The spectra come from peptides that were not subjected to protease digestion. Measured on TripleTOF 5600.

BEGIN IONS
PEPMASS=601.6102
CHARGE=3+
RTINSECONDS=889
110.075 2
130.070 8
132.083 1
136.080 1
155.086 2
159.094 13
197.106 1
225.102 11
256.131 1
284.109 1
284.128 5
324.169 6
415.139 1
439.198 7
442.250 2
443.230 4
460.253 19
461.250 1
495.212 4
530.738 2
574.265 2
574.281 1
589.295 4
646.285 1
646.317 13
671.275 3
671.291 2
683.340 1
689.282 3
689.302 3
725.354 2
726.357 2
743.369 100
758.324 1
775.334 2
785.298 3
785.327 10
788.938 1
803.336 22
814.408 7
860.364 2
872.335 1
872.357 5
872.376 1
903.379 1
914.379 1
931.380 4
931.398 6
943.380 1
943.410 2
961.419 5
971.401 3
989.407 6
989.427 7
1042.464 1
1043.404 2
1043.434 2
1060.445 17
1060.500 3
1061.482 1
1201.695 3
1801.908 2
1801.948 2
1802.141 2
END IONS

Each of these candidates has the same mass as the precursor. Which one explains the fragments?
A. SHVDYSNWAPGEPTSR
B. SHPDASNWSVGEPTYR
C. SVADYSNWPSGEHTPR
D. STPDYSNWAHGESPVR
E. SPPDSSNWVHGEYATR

The answer is SHVDYSNWAPGEPTSR, option A. Count the b and y ions that match: 14 for A, 1 for B, 0 for C, 0 for D and 0 for E.

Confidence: firm, 99%
Peak annotations: 460.253 is y4, 589.295 is y5, 646.317 is y6, 743.369 is y7, 814.408 is y8, 225.102 is b2, 324.169 is b3, 439.198 is b4, 689.282 is b6, 803.336 is b7, 989.407 is b8, 495.212 is b8^2, 1060.445 is b9, 530.738 is b9^2, 442.250 is y4-H2O, 443.230 is y4-NH3, 725.354 is y7-H2O, 726.357 is y7-NH3, 671.275 is b6-H2O, 785.327 is b7-H2O, 971.401 is b8-H2O, 1043.434 is b9-NH3, 197.106 is a2, 775.334 is a7, 961.419 is a8, 284.128 is int PGE, 159.094 is W immonium, 461.250 is y4 13C